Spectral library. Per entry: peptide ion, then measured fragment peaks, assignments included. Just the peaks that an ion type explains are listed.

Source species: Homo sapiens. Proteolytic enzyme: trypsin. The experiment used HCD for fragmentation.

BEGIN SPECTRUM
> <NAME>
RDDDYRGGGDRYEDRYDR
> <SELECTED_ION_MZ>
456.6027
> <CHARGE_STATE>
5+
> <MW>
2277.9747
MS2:
Masse 102.055 Int. 0.18 <imm. E>
Masse 112.087 Int. 0.08 <imm. R-NH3>
Masse 136.076 Int. 1.00 <imm. Y>
Masse 158.092 Int. 0.04 <y1-NH3+>
Masse 175.119 Int. 0.34 <y1+>
Masse 272.134 Int. 0.09 <b2+>
Masse 290.145 Int. 0.04 <y2+>
Masse 305.157 Int. 0.19 <y4++>
Masse 362.671 Int. 0.29 <y5++>
Masse 370.134 Int. 0.05 <b3-NH3+>
Masse 387.162 Int. 0.20 <b3+>
Masse 391.519 Int. 0.12 <y8+++>
Masse 411.175 Int. 0.04 <b6++>
Masse 427.193 Int. 0.11 <y6++>
Masse 453.214 Int. 0.09 <y3+>
Masse 468.211 Int. 0.04 <b8++>
Masse 485.160 Int. 0.04 <b4-NH3+>
Masse 486.884 Int. 0.13 <y12+++>
Masse 502.188 Int. 0.88 <b4+>
Masse 508.725 Int. 0.12 <y7++>
Masse 519.224 Int. 0.03 <b13+++>
Masse 554.228 Int. 0.05 <b10++>
END SPECTRUM
Match probability: 0.99

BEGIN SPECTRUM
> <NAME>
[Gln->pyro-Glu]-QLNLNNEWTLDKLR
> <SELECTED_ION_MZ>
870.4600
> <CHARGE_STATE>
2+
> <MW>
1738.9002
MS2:
Masse 159.091 Int. 0.10 <imm. W>
Masse 175.119 Int. 0.70 <y1+>
Masse 197.128 Int. 0.31 <a2+>
Masse 225.123 Int. 0.31 <b2+>
Masse 288.201 Int. 0.11 <y2+>
Masse 311.168 Int. 0.07 <a3+>
Masse 339.165 Int. 1.00 <b3+>
Masse 416.295 Int. 0.34 <y3+>
Masse 531.324 Int. 0.12 <y4+>
Masse 644.402 Int. 0.24 <y5+>
Masse 745.451 Int. 0.41 <y6+>
Masse 809.372 Int. 0.12 <b7+>
Masse 931.524 Int. 0.37 <y7+>
Masse 1271.646 Int. 0.21 <y10-NH3+>
END SPECTRUM
Match probability: 0.99

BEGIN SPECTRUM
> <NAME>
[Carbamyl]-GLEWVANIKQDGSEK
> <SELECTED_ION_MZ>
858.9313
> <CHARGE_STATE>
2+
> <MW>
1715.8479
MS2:
Masse 129.103 Int. 0.31 <y1-H2O+>
Masse 130.086 Int. 0.11 <y1-NH3+>
Masse 143.117 Int. 0.12 <internal VA-CO>
Masse 147.112 Int. 0.16 <y1+>
Masse 159.092 Int. 0.58 <imm. W>
Masse 171.112 Int. 0.22 <internal VA>
Masse 186.086 Int. 0.05 <internal AN>
Masse 186.123 Int. 0.15 <a2+>
Masse 200.139 Int. 0.04 <internal NI-CO>
Masse 214.118 Int. 0.84 <b2+>
Masse 228.132 Int. 0.04 <internal NI>
Masse 243.133 Int. 0.17 <internal LE>
Masse 276.156 Int. 0.04 <y2+>
Masse 285.156 Int. 0.10 <internal VAN>
Masse 288.135 Int. 0.04 <internal EW-CO>
Masse 299.173 Int. 0.03 <internal ANI>
Masse 316.130 Int. 0.10 <internal EW>
Masse 343.161 Int. 1.00 <b3+>
Masse 370.246 Int. 0.03 <internal IKQ>
Masse 372.189 Int. 0.04 <internal KQD>
Masse 398.239 Int. 0.04 <internal VANI>
Masse 420.207 Int. 0.30 <y4+>
Masse 429.215 Int. 0.04 <internal LEW>
Masse 486.236 Int. 0.11 <internal EWVA>
Masse 501.249 Int. 0.06 <y9-NH3++>
Masse 529.240 Int. 0.41 <b4+>
Masse 535.239 Int. 0.17 <y5+>
Masse 545.284 Int. 0.11 <y10++>
Masse 594.810 Int. 0.03 <y11++>
Masse 628.308 Int. 0.12 <b5+>
Masse 645.288 Int. 0.06 <y6-H2O+>
Masse 646.271 Int. 0.15 <y6-NH3+>
Masse 663.294 Int. 0.26 <y6+>
Masse 687.856 Int. 0.04 <y12++>
Masse 699.342 Int. 0.03 <b6+>
Masse 791.388 Int. 0.39 <y7+>
Masse 904.472 Int. 0.15 <y8+>
Masse 1001.494 Int. 0.06 <y9-NH3+>
Masse 1018.518 Int. 0.24 <y9+>
Masse 1071.546 Int. 0.11 <y10-H2O+>
Masse 1072.530 Int. 0.14 <y10-NH3+>
Masse 1089.554 Int. 0.57 <y10+>
Masse 1171.593 Int. 0.05 <y11-NH3+>
Masse 1188.625 Int. 0.34 <y11+>
Masse 1374.698 Int. 0.15 <y12+>
END SPECTRUM
Match probability: 0.99

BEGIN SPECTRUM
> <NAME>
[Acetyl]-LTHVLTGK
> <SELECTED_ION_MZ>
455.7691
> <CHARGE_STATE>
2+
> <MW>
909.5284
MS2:
Masse 110.071 Int. 0.56 <imm. H>
Masse 128.107 Int. 0.49 <a1+>
Masse 129.102 Int. 0.79 <y1-H2O+>
Masse 130.086 Int. 0.46 <y1-NH3+>
Masse 147.112 Int. 0.58 <y1+>
Masse 156.101 Int. 0.17 <b1+>
Masse 186.123 Int. 0.27 <y2-H2O+>
Masse 187.107 Int. 0.04 <y2-NH3+>
Masse 204.133 Int. 0.57 <y2+>
Masse 209.139 Int. 0.15 <internal HV-CO>
Masse 211.118 Int. 0.09 <internal TH-CO>
Masse 221.102 Int. 0.08 <internal TH-H2O>
Masse 237.134 Int. 0.23 <internal HV>
Masse 239.113 Int. 0.47 <internal TH>
Masse 239.137 Int. 0.07 <b2-H2O+>
Masse 254.149 Int. 0.07 <internal LTG-H2O>
Masse 257.148 Int. 0.07 <b2+>
Masse 272.159 Int. 0.03 <internal LTG>
Masse 287.170 Int. 0.10 <y3-H2O+>
Masse 305.181 Int. 0.69 <y3+>
Masse 320.171 Int. 0.03 <internal THV-H2O>
Masse 327.699 Int. 0.93 <y6++>
Masse 338.181 Int. 0.37 <internal THV>
Masse 350.218 Int. 0.08 <internal HVL>
Masse 366.214 Int. 0.16 <a3+>
Masse 369.218 Int. 0.15 <y7-H2O++>
Masse 371.226 Int. 0.03 <internal VLTG>
Masse 376.195 Int. 0.31 <b3-H2O+>
Masse 378.222 Int. 0.80 <y7++>
Masse 394.207 Int. 1.00 <b3+>
Masse 400.253 Int. 0.16 <y4-H2O+>
Masse 418.264 Int. 0.74 <y4+>
Masse 446.764 Int. 0.27 <p-H2O++>
Masse 451.266 Int. 0.14 <internal THVL>
Masse 465.280 Int. 0.10 <a4+>
Masse 475.266 Int. 0.12 <b4-H2O+>
Masse 493.275 Int. 0.77 <b4+>
Masse 499.321 Int. 0.10 <y5-H2O+>
Masse 517.333 Int. 0.98 <y5+>
Masse 588.346 Int. 0.03 <b5-H2O+>
Masse 606.358 Int. 0.23 <b5+>
Masse 636.379 Int. 0.07 <y6-H2O+>
Masse 654.390 Int. 0.46 <y6+>
Masse 689.400 Int. 0.23 <b6-H2O+>
Masse 755.438 Int. 0.33 <y7+>
END SPECTRUM
Match probability: 0.99

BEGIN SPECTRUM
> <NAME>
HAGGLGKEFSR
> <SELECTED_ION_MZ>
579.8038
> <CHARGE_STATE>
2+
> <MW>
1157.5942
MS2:
Masse 102.055 Int. 0.02 <imm. E>
Masse 110.072 Int. 0.63 <imm. H>
Masse 112.087 Int. 0.02 <imm. R-NH3>
Masse 120.081 Int. 0.02 <imm. F>
Masse 175.119 Int. 0.17 <y1+>
Masse 181.109 Int. 0.26 <a2+>
Masse 209.103 Int. 0.84 <b2+>
Masse 248.113 Int. 0.07 <b3-H2O+>
Masse 266.125 Int. 0.02 <b3+>
Masse 323.145 Int. 0.04 <b4+>
Masse 408.236 Int. 0.02 <a5+>
Masse 409.218 Int. 0.09 <y3+>
Masse 436.230 Int. 0.06 <b5+>
Masse 475.756 Int. 0.07 <y9++>
Masse 493.251 Int. 0.02 <b6+>
Masse 511.276 Int. 0.28 <y10++>
Masse 538.267 Int. 0.03 <y4+>
Masse 570.802 Int. 0.33 <p-H2O++>
Masse 706.358 Int. 0.02 <y6-NH3+>
Masse 836.461 Int. 0.03 <y7+>
Masse 893.477 Int. 0.13 <y8+>
Masse 950.505 Int. 1.00 <y9+>
Masse 1021.540 Int. 0.41 <y10+>
END SPECTRUM
Match probability: 0.99

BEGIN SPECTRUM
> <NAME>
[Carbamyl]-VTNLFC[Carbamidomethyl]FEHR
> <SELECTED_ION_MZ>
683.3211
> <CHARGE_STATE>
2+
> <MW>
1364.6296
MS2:
Masse 110.072 Int. 0.61 <imm. H>
Masse 115.087 Int. 1.00 <a1+>
Masse 120.081 Int. 0.27 <imm. F>
Masse 143.082 Int. 0.90 <b1+>
Masse 175.119 Int. 0.57 <y1+>
Masse 198.088 Int. 0.09 <internal TN-H2O>
Masse 216.098 Int. 0.63 <internal TN>
Masse 226.119 Int. 0.28 <b2-H2O+>
Masse 244.129 Int. 0.08 <b2+>
Masse 312.178 Int. 0.80 <y2+>
Masse 340.162 Int. 0.27 <b3-H2O+>
Masse 471.257 Int. 0.10 <b4+>
Masse 588.289 Int. 0.10 <y4+>
Masse 748.314 Int. 0.25 <y5+>
Masse 895.381 Int. 0.17 <y6+>
END SPECTRUM
Match probability: 0.99